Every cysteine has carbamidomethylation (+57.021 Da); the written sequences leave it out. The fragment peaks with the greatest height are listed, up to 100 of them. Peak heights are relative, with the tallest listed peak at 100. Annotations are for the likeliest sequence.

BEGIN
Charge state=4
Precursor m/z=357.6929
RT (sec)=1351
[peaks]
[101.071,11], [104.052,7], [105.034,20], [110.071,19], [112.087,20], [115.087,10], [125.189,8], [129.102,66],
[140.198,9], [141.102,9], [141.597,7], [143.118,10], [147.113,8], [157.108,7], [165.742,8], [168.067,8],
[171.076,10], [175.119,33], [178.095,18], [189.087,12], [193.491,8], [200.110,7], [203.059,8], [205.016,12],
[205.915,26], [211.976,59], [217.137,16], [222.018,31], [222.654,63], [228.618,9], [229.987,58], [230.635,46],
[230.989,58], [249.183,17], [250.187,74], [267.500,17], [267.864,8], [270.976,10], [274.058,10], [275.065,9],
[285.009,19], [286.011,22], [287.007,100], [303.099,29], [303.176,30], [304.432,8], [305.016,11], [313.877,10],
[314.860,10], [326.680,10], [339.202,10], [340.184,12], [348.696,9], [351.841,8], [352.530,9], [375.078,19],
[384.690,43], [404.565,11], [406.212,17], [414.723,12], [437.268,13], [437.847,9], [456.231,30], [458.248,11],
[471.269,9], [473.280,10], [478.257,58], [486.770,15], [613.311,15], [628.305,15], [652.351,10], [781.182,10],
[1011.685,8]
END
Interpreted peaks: 175.119 y1+, 200.110 y3++, 456.231 y4+, 228.618 y4++, 652.351 y6+, 326.680 y6++, 404.565 y10+++, 486.770 b8++, 157.108 y1-H2O+, 478.257 b8-NH3++, 189.087 a2+, 101.071 immonium Q, 110.071 immonium H, 112.087 immonium R-NH3
Plausible peptides:
* SEFRKQPVGHSR (90%)
Precursor mass error: -0.3 ppm; From protein: ATP synthase mitochondrial F1 complex assembly factor 1 (ATPAF1, Q5TC12); Location: 103-114; Measured neutral mass: 1426.742 Da

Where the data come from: Species in the dataset: Homo sapiens and Mus musculus. Digestion of the proteins employed trypsin. Instrument: Q Exactive.